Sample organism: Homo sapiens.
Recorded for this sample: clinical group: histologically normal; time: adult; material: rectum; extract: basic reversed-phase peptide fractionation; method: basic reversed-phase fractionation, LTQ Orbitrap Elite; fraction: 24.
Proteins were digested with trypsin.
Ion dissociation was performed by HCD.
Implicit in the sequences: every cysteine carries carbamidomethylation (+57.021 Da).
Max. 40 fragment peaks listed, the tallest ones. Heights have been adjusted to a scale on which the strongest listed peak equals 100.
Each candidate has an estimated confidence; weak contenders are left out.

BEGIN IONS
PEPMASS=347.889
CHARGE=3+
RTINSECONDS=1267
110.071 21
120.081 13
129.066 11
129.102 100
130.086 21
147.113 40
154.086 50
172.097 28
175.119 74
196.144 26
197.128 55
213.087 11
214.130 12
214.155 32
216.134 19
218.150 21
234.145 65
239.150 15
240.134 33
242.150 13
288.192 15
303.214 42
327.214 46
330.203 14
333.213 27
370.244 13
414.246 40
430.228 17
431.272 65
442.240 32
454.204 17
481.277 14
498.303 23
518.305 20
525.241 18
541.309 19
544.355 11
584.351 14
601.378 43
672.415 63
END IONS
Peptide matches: {"KQIAGLQKR": "99%"}
Share of listed intensity explained: 39%
Bonds covered: 6 of 8
Protein: PTB domain-containing engulfment adapter protein 1 (GULP1, Q9UBP9)
Location: 164-172
Observed mass: 1040.645 Da
Stretches of unproven order: K1-I3
Fragment matches:
- y1, 175.119
- y3, 431.272
- y6, 672.415
- y5, 601.378
- y2, 303.214
- y3-NH3, 414.246
- b2-NH3, 240.134
- b5, 498.303
- b2-H2O, 239.150
- b5-NH3, 481.277
- y5-NH3, 584.351
- b2-H2O^2, 120.081
- int. IAG, 242.150
- b3, 370.244
- y4, 544.355